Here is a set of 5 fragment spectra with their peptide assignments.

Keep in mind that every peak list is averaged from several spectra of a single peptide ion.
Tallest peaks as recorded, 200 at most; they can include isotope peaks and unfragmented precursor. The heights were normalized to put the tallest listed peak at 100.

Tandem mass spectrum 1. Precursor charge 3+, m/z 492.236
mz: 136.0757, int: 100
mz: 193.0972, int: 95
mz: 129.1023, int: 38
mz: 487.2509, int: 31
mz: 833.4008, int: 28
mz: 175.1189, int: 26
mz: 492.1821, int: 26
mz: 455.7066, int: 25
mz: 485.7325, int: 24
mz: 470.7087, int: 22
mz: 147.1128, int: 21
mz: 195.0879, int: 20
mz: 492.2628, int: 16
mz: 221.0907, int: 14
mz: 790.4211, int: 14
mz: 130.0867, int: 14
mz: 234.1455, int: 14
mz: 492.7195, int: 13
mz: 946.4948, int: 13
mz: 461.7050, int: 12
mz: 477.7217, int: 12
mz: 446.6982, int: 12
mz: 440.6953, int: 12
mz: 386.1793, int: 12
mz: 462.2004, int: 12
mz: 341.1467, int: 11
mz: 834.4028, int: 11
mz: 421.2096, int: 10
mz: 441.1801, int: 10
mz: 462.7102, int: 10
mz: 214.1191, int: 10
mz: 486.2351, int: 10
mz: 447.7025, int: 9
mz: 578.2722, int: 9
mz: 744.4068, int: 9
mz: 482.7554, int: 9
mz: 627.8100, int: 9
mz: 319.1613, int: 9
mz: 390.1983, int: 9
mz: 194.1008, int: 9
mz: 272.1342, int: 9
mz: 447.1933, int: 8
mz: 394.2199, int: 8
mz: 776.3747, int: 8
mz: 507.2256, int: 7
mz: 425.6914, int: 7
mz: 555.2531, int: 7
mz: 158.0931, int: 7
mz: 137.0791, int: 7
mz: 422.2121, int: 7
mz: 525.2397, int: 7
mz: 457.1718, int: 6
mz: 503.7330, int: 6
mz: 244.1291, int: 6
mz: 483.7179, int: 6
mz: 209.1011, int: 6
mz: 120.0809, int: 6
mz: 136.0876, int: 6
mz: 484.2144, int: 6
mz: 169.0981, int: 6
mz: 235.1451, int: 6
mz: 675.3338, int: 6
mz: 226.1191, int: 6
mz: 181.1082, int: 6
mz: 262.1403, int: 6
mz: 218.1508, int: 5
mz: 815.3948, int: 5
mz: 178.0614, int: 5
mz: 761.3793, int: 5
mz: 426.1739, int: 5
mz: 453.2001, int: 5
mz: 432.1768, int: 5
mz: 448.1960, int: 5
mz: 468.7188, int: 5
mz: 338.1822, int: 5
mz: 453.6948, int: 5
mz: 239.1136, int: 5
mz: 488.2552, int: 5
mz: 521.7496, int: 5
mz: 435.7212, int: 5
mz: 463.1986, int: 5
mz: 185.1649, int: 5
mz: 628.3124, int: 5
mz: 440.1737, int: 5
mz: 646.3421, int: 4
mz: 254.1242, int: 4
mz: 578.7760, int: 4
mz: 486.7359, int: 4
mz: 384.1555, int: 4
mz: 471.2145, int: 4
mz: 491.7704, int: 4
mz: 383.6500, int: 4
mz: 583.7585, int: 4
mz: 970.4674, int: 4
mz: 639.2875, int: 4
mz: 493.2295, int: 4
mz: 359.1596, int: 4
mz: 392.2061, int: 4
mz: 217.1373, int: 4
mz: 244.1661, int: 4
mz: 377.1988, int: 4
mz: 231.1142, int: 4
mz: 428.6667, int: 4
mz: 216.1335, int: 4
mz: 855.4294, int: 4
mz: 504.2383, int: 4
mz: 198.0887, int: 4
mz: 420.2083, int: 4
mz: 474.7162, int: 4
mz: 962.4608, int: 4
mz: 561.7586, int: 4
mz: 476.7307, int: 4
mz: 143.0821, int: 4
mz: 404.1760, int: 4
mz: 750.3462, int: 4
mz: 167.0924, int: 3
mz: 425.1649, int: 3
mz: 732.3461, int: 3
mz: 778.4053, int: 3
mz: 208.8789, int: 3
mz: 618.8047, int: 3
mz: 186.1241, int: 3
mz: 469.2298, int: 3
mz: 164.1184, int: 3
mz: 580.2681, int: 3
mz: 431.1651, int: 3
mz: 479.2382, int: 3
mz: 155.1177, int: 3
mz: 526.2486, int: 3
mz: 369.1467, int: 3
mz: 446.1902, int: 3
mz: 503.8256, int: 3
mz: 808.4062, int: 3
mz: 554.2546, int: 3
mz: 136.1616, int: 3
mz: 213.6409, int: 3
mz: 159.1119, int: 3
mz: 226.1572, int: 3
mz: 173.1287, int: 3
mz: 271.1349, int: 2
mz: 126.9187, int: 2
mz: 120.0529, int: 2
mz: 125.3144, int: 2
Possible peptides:
  GYVNAHGTSTPAGDK | firm
Peak assignments: 129.1023 = y1-H2O | 130.0867 = y1-NH3 | 136.0757 = Y immonium | 137.0791 = Y immonium 13C | 147.1128 = y1 | 167.0924 = int. HG-CO | 169.0981 = int. PA | 181.1082 = int. AH-CO | 186.1241 = int. VN-CO | 193.0972 = a2 | 194.1008 = a2 13C | 195.0879 = int. HG | 209.1011 = int. AH | 214.1191 = int. VN | 221.0907 = b2 | 226.1191 = int. PAG | 244.1291 = y5^2 | 262.1403 = y2 | 319.1613 = y3 | 341.1467 = int. PAGD | 390.1983 = y4 | 422.2121 = int. VNAH | 476.7307 = y10-H2O^2 | 485.7325 = y10^2 | 486.2351 = y10^2 13C | 486.7359 = y10^2 13C2 | 487.2509 = y5 | 488.2552 = y5 13C | 578.2722 = y12^2 | 578.7760 = y12^2 13C | 618.8047 = y13-H2O^2 | 627.8100 = y13^2 | 628.3124 = y13^2 13C | 675.3338 = y7 | 776.3747 = y8 | 815.3948 = y9-H2O | 833.4008 = y9 | 834.4028 = y9 13C | 970.4674 = y10

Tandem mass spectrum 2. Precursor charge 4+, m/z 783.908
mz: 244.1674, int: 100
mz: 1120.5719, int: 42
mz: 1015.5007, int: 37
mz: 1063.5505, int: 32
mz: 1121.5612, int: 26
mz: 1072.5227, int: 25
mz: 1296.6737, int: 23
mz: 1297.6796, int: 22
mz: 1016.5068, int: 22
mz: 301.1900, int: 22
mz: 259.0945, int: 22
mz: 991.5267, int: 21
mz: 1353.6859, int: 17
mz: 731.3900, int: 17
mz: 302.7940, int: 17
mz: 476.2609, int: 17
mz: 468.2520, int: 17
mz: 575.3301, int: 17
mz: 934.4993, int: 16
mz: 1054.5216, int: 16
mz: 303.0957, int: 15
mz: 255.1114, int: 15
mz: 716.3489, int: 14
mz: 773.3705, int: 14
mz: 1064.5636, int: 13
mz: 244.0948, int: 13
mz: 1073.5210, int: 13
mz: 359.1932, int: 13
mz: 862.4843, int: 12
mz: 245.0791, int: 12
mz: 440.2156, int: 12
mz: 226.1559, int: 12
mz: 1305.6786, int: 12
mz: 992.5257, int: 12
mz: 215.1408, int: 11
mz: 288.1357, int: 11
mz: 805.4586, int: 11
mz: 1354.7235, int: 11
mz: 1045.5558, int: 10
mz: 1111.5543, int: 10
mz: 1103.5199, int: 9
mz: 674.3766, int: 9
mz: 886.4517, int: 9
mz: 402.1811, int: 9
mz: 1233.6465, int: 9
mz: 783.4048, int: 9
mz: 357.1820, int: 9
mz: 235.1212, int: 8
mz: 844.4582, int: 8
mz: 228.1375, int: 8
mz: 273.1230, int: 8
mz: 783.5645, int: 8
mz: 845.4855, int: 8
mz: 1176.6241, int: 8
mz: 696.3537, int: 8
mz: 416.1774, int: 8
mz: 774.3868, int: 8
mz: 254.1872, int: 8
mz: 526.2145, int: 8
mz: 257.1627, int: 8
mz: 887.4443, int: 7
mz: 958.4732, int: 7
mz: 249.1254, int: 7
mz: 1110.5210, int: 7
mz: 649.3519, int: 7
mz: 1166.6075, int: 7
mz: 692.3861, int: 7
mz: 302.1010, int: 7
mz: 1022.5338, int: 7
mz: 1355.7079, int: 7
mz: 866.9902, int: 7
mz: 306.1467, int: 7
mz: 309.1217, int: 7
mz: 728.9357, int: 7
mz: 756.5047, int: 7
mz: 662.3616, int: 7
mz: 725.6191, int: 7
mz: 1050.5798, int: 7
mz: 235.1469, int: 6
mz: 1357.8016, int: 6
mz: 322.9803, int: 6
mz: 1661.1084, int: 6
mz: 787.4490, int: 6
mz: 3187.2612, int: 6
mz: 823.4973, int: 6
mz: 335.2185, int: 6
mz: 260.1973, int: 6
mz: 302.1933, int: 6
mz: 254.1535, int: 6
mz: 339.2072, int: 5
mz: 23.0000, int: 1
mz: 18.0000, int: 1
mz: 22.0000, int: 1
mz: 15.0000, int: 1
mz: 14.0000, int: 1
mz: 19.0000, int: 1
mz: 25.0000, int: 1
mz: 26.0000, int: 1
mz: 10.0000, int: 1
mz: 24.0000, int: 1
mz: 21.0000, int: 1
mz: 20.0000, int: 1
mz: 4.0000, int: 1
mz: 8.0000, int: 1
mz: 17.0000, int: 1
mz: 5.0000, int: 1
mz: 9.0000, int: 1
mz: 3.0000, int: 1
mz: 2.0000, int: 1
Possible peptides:
  HPLAVSSLEELANGTFLPAIGEIDELDPKG | good
Peak assignments: 235.1212 = b2 | 255.1114 = int. NGT-H2O | 273.1230 = int. NGT | 288.1357 = int. GTF-H2O | 301.1900 = y3 | 302.1933 = y3 13C | 306.1467 = int. GTF | 339.2072 = int. PAIG | 468.2520 = int. PAIGE | 674.3766 = b7-H2O | 692.3861 = b7 | 773.3705 = y7 | 774.3868 = y7 13C | 787.4490 = b8-H2O | 805.4586 = b8 | 886.4517 = y8 | 887.4443 = y8 13C | 934.4993 = b9 | 1015.5007 = y9 | 1016.5068 = y9 13C | 1022.5338 = b20-NH3^2 | 1045.5558 = b10-H2O | 1050.5798 = b21-H2O^2 | 1054.5216 = y10-H2O | 1063.5505 = b10 | 1064.5636 = b10 13C | 1072.5227 = y10 | 1073.5210 = y10 13C | 1176.6241 = b11 | 1353.6859 = y13

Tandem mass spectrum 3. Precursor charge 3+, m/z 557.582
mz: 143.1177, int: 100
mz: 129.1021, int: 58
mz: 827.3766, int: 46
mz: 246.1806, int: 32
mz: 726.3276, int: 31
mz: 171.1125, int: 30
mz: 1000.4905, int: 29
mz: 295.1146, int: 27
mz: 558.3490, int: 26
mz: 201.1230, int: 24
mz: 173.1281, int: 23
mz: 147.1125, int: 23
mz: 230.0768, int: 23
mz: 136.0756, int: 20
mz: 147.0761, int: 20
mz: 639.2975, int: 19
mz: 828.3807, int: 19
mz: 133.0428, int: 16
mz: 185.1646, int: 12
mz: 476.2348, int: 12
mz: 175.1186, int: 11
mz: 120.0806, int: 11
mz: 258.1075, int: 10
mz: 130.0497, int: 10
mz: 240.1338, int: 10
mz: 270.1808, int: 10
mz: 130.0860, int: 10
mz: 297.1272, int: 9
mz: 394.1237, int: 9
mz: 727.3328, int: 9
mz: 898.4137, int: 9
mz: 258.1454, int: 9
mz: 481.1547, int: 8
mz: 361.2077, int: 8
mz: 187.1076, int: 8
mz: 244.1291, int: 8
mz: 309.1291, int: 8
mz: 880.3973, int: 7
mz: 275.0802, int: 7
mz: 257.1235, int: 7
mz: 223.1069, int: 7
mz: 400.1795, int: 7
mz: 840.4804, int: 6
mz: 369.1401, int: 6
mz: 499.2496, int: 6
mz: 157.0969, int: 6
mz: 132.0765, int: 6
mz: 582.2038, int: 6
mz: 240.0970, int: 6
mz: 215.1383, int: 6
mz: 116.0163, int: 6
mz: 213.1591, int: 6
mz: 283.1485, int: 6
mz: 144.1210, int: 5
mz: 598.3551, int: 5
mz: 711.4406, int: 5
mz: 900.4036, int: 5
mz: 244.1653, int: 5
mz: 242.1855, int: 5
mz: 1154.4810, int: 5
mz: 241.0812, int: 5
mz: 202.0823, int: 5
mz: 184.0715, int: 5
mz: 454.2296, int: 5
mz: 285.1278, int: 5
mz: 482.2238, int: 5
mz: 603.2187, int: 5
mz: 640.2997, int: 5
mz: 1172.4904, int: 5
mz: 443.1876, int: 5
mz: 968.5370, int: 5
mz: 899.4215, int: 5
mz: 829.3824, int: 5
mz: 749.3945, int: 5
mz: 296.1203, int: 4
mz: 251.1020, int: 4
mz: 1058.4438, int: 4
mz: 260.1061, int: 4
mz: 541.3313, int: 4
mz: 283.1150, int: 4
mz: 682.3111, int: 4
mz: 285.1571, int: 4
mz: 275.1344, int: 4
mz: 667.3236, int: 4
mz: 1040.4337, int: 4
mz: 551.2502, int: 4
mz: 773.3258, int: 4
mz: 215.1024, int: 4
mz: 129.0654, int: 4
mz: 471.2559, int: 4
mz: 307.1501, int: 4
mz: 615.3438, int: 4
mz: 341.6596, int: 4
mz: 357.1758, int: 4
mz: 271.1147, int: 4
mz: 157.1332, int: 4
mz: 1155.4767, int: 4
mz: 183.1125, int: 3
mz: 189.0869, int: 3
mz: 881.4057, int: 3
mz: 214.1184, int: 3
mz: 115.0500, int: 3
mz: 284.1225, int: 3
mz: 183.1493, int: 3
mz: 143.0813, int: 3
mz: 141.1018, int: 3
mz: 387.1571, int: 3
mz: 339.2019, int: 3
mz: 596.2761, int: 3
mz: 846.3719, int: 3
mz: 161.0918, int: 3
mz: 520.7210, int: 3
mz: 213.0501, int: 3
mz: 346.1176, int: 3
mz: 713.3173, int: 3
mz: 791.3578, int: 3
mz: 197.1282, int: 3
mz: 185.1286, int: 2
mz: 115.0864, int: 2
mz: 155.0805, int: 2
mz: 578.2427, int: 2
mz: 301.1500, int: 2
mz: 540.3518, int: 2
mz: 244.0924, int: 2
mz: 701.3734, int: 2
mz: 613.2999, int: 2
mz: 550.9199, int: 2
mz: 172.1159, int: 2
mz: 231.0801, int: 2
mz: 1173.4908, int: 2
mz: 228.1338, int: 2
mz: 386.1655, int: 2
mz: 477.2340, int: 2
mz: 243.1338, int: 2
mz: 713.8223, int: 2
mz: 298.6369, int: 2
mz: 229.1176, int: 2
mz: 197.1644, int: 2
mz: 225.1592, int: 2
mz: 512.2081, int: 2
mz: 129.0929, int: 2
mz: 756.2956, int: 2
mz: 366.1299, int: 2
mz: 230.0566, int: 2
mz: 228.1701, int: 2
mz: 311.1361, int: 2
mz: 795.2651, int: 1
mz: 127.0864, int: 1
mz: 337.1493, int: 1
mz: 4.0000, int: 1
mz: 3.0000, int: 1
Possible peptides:
  GLNDVNC[Carbamidomethyl]ATSYDDVK | firm
Peak assignments: 129.1021 = y1-H2O | 130.0860 = y1-NH3 | 133.0428 = C(cam) immonium | 136.0756 = Y immonium | 143.1177 = a2 | 144.1210 = a2 13C | 147.1125 = y1 | 171.1125 = b2 | 172.1159 = b2 13C | 228.1701 = y2-H2O | 246.1806 = y2 | 285.1571 = b3 | 346.1176 = int. NC[Carbamidomethyl]A | 361.2077 = y3 | 366.1299 = int. SYD | 394.1237 = int. YDD | 400.1795 = b4 | 443.1876 = int. NDVN | 471.2559 = a5 | 476.2348 = y4 | 477.2340 = y4 13C | 481.1547 = int. SYDD | 482.2238 = b5-NH3 | 499.2496 = b5 | 520.7210 = y9-H2O^2 | 639.2975 = y5 | 640.2997 = y5 13C | 726.3276 = y6 | 727.3328 = y6 13C | 756.2956 = b7-NH3 | 773.3258 = b7 | 827.3766 = y7 | 828.3807 = y7 13C | 829.3824 = y7 13C2 | 880.3973 = y8-H2O | 881.4057 = y8-H2O 13C | 898.4137 = y8 | 899.4215 = y8 13C | 1040.4337 = y9-H2O | 1058.4438 = y9 | 1154.4810 = y10-H2O | 1155.4767 = y10-H2O 13C | 1172.4904 = y10 | 1173.4908 = y10 13C

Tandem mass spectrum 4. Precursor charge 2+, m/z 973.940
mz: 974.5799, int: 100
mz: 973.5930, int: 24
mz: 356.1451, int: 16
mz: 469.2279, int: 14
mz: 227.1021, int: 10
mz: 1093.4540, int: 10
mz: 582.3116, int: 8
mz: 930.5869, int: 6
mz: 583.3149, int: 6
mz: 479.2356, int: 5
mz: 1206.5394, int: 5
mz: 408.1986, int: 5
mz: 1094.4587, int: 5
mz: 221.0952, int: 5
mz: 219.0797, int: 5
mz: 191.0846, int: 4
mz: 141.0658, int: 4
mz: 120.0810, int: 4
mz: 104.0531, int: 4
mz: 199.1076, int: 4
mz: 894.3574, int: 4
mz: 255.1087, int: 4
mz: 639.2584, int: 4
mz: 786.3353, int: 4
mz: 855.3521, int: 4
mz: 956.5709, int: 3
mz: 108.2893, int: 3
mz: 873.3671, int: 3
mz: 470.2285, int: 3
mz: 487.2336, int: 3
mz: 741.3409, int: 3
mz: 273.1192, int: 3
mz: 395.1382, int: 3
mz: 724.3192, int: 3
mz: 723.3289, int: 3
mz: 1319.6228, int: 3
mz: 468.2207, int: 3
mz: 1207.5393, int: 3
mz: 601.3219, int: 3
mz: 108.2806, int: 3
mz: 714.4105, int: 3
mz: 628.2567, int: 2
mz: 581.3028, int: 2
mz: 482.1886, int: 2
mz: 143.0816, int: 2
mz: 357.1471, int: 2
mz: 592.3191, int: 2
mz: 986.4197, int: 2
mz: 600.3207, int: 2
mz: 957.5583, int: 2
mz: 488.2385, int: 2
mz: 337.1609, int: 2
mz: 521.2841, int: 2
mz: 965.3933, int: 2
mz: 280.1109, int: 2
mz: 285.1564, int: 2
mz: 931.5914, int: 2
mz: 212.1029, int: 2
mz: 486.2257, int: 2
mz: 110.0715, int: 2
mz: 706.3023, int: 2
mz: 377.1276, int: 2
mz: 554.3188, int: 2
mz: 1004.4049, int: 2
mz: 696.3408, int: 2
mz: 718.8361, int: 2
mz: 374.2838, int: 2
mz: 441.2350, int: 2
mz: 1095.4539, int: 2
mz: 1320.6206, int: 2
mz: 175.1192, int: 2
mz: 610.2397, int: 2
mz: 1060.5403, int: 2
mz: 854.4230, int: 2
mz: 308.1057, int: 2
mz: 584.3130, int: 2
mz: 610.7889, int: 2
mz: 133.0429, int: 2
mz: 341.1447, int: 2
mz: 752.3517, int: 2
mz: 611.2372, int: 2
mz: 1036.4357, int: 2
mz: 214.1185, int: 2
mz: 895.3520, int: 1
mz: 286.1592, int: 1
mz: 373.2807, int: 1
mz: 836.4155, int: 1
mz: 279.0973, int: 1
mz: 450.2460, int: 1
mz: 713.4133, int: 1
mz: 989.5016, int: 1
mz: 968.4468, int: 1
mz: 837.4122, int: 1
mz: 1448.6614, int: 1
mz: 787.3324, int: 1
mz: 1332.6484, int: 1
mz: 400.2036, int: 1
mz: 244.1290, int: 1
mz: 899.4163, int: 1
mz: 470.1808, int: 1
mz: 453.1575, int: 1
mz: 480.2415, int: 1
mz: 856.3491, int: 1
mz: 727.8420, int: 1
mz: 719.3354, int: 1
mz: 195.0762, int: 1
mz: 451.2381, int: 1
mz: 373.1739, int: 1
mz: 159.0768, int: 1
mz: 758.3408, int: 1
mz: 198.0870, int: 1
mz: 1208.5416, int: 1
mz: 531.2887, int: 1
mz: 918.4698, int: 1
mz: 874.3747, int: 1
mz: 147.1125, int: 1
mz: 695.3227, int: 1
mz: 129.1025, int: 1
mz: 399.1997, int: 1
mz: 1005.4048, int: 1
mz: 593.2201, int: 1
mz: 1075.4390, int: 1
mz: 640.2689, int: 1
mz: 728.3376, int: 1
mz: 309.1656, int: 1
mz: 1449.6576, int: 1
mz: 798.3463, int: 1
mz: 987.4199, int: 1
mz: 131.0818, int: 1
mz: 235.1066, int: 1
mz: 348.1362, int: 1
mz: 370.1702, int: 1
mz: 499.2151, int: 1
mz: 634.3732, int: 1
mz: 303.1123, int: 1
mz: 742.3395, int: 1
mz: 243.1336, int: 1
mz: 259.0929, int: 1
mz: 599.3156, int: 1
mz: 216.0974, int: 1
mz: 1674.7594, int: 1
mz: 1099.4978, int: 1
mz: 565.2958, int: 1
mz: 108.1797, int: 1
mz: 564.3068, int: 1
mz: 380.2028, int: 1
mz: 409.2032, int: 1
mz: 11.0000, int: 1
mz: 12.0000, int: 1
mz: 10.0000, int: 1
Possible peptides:
  GTNPEELIGAAHAAC[Carbamidomethyl]FSMA | firm
Peak assignments: 104.0531 = M immonium | 110.0715 = H immonium | 120.0810 = F immonium | 131.0818 = a2 | 133.0429 = C(cam) immonium | 141.0658 = b2-H2O | 159.0768 = b2 | 221.0952 = y2 | 255.1087 = b3-H2O | 273.1192 = b3 | 303.1123 = int. AAC[Carbamidomethyl] | 337.1609 = int. GAAH | 341.1447 = int. NPE | 356.1451 = int. PEE | 357.1471 = int. PEE 13C | 370.1702 = b4 | 377.1276 = int. C[Carbamidomethyl]FS-H2O | 395.1382 = int. C[Carbamidomethyl]FS | 469.2279 = int. PEEL | 470.1808 = int. NPEE | 470.2285 = int. PEEL 13C | 482.1886 = b5-NH3 | 499.2151 = b5 | 582.3116 = int. PEELI | 583.3149 = int. PEELI 13C | 584.3130 = int. PEELI 13C2 | 628.2567 = b6 | 723.3289 = b7-H2O | 724.3192 = b7-NH3 | 741.3409 = b7 | 742.3395 = b7 13C | 836.4155 = b8-H2O | 837.4122 = b8-H2O 13C | 854.4230 = b8 | 894.3574 = y8 | 895.3520 = y8 13C | 965.3933 = y9 | 1036.4357 = y10 | 1075.4390 = y11-H2O | 1093.4540 = y11 | 1094.4587 = y11 13C | 1095.4539 = y11 13C2 | 1206.5394 = y12 | 1207.5393 = y12 13C | 1208.5416 = y12 13C2 | 1319.6228 = y13 | 1320.6206 = y13 13C | 1332.6484 = b14 | 1448.6614 = y14 | 1449.6576 = y14 13C | 1674.7594 = y16

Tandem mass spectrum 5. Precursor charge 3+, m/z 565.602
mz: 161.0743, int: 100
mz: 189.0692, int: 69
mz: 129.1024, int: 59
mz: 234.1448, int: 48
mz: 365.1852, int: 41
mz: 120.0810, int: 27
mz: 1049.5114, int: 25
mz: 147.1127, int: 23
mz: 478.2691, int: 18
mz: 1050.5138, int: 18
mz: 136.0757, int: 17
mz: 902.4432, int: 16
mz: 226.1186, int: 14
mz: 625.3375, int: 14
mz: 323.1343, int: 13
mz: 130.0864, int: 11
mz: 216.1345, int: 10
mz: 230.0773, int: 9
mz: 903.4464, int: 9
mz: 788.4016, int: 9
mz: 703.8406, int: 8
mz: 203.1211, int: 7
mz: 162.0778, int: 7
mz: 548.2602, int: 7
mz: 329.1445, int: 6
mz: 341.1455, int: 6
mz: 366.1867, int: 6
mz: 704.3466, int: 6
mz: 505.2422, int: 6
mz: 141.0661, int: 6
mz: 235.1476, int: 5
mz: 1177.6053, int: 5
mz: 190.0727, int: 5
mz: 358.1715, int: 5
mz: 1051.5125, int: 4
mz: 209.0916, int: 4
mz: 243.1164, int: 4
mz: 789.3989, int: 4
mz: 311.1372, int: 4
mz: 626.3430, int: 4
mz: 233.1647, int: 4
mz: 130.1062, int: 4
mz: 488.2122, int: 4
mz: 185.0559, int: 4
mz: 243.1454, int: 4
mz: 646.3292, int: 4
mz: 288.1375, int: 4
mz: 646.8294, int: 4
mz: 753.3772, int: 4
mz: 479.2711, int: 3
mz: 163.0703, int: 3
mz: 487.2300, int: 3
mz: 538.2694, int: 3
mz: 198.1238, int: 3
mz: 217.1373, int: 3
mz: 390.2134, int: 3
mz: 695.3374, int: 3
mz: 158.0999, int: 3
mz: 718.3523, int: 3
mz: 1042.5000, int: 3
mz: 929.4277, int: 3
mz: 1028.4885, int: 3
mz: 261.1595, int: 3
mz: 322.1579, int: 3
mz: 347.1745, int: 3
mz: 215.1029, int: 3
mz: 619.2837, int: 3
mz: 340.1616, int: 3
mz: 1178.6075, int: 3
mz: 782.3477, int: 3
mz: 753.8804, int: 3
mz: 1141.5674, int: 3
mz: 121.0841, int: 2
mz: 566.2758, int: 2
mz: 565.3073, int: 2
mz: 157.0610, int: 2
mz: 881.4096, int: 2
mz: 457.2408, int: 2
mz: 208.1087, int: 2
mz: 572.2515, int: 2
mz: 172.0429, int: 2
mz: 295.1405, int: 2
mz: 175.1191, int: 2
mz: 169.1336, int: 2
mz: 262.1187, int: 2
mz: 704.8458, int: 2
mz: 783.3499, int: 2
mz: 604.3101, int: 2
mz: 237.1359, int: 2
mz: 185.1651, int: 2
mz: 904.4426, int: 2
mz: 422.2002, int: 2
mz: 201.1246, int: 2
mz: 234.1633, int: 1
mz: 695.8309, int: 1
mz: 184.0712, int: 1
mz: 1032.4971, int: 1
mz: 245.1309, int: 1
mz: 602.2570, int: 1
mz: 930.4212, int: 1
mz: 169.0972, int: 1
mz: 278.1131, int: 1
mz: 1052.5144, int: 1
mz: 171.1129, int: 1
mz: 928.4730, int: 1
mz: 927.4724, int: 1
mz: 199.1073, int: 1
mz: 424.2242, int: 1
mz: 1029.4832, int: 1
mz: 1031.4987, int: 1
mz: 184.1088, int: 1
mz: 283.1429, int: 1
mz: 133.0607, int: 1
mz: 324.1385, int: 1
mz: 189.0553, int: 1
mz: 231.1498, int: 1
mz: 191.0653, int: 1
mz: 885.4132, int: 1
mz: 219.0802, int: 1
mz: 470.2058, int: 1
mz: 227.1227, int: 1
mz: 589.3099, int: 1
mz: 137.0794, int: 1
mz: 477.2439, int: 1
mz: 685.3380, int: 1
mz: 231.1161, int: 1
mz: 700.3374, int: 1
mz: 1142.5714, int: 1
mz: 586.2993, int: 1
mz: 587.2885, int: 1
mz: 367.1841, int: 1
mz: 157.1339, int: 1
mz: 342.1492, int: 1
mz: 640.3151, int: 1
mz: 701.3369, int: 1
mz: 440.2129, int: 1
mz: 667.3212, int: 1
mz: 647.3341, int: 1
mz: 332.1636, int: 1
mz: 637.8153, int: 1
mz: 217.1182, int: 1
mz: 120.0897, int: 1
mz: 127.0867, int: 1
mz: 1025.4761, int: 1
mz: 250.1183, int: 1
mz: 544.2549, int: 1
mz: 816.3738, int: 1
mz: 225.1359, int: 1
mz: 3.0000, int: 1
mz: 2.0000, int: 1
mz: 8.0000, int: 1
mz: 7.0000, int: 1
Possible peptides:
  GMVN[Deamidated]N[Deamidated]KFNYFIMSK | firm
Peak assignments: 120.0810 = F immonium | 121.0841 = F immonium 13C | 129.1024 = y1-H2O | 130.0864 = y1-NH3 | 130.1062 = y1-H2O 13C | 136.0757 = Y immonium | 137.0794 = Y immonium 13C | 147.1127 = y1 | 161.0743 = a2 | 162.0778 = a2 13C | 189.0692 = b2 | 190.0727 = b2 13C | 203.1211 = int. MV-CO | 215.1029 = int. VN[Deamidated] | 216.1345 = y2-H2O | 217.1182 = y2-NH3 | 217.1373 = int. IM-CO | 219.0802 = int. MS | 231.1161 = int. MV | 233.1647 = int. FI-CO | 234.1448 = y2 | 235.1476 = y2 13C | 245.1309 = int. IM | 250.1183 = int. NY-CO | 261.1595 = int. FI | 262.1187 = int. FN | 278.1131 = int. NY | 283.1429 = int. YF-CO | 288.1375 = b3 | 311.1372 = int. YF | 332.1636 = int. IMS | 347.1745 = y3-H2O | 365.1852 = y3 | 366.1867 = y3 13C | 367.1841 = y3 13C2 | 390.2134 = int. KFN | 424.2242 = int. YFI | 478.2691 = y4 | 479.2711 = y4 13C | 505.2422 = int. N[Deamidated]KFN | 538.2694 = int. NYFI | 572.2515 = int. FNYF | 589.3099 = y9^2 | 625.3375 = y5 | 626.3430 = y5 13C | 637.8153 = y10-H2O^2 | 788.4016 = y6 | 789.3989 = y6 13C | 885.4132 = y7-NH3 | 902.4432 = y7 | 903.4464 = y7 13C | 904.4426 = y7 13C2 | 1031.4987 = y8-H2O | 1032.4971 = y8-H2O 13C | 1049.5114 = y8 | 1050.5138 = y8 13C | 1051.5125 = y8 13C2 | 1052.5144 = y8 13C3 | 1177.6053 = y9 | 1178.6075 = y9 13C

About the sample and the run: The sample comes from Escherichia coli. Fragmentation by HCD.